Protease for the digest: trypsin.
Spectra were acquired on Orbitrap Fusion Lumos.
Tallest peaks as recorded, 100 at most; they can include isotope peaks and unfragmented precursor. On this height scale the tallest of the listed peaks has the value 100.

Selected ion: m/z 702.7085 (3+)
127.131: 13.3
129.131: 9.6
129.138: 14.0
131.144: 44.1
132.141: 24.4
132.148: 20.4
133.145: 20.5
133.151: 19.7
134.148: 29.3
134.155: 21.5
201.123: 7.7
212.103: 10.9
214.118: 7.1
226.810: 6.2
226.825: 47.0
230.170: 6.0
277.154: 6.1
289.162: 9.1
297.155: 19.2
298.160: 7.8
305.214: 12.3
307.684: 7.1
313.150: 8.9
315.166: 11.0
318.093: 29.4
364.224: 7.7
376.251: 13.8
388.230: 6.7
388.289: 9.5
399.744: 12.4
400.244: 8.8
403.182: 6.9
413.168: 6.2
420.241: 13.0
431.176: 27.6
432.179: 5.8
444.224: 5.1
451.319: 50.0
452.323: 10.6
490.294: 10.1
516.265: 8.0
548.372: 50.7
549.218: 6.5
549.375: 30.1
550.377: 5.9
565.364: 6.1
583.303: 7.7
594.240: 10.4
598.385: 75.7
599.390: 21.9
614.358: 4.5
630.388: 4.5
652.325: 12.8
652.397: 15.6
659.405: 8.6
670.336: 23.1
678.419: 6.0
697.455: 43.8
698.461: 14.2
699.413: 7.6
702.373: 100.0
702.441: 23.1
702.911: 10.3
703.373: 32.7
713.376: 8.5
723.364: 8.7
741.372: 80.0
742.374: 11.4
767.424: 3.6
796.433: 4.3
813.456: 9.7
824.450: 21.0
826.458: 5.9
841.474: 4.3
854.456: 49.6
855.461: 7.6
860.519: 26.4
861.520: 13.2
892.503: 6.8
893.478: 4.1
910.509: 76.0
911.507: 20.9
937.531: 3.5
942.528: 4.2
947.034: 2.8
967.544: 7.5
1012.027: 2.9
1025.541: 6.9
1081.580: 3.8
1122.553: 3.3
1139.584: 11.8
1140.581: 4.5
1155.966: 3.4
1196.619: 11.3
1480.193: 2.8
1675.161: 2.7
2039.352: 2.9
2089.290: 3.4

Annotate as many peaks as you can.
127.131 -> tag reporter, 129.131 -> tag reporter, 129.138 -> tag reporter, 131.144 -> tag reporter, 132.141 -> tag reporter, 132.148 -> tag reporter, 133.145 -> tag reporter, 133.151 -> tag reporter, 134.148 -> tag reporter, 134.155 -> tag reporter, 289.162 -> y2, 305.214 -> cleaved tag, 313.150 -> PNT internal, 388.230 -> y3, 420.241 -> b1, 583.303 -> b2, 652.325 -> b3-H2O, 670.336 -> b3, 699.413 -> y6, 713.376 -> a4, 723.364 -> b4-H2O, 741.372 -> b4, 742.374 -> b4 isotope, 796.433 -> y7-NH3, 813.456 -> y7, 826.458 -> a5, 854.456 -> b5, 855.461 -> b5 isotope, 892.503 -> y8-H2O, 893.478 -> y8-NH3, 910.509 -> y8, 911.507 -> y8 isotope, 967.544 -> b6, 1025.541 -> y9, 1081.580 -> b7, 1122.553 -> y10-NH3, 1139.584 -> y10, 1140.581 -> y10 isotope, 1196.619 -> b8

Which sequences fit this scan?
1. (+304.21)-DYSALLNDPNTPLVNR | 0.99

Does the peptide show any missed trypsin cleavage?
Zero missed sites.